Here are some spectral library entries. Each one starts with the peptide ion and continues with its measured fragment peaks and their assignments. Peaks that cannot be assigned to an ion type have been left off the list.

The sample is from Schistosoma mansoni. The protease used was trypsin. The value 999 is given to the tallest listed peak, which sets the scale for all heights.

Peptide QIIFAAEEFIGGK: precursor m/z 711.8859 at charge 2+
[102.055,167] imm. E
[120.081,832] imm. F
[129.102,345] y1-H2O
[130.087,107] y1-NH3
[147.113,91] y1
[201.087,67] int AE
[204.134,100] y2
[214.155,999] a2
[224.139,247] b2-H2O
[225.123,56] b2-NH3
[242.149,450] b2
[261.156,600] y3
[337.224,148] b3-H2O
[338.207,102] b3-NH3
[374.241,285] y4
[419.193,56] int FAAE
[521.310,244] y5
[650.351,204] y6
[779.393,252] y7
[850.434,590] y8
[921.471,717] y9
[1068.543,584] y10
[1181.622,313] y11
Certainty: 99%

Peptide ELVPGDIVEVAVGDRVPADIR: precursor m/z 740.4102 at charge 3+
[155.081,32] int PG
[175.119,112] y1
[197.128,98] int VP
[201.123,44] int DI-CO
[215.139,491] a2
[225.123,83] b2-H2O
[229.118,23] int DI
[243.134,358] b2
[270.108,191] int PGD
[271.176,25] y2-NH3
[288.203,999] y2
[342.203,26] b3
[383.192,102] int PGDI
[482.262,36] int PGDIV
[571.320,39] y5
[611.302,28] b6
[670.388,28] y6
[826.488,49] y7
[930.507,16] y18-H2O++
[1151.611,24] y11-NH3
[1495.816,49] y14
[1608.904,24] y15
[1780.946,71] y17
[1878.002,411] y18
Certainty: 90%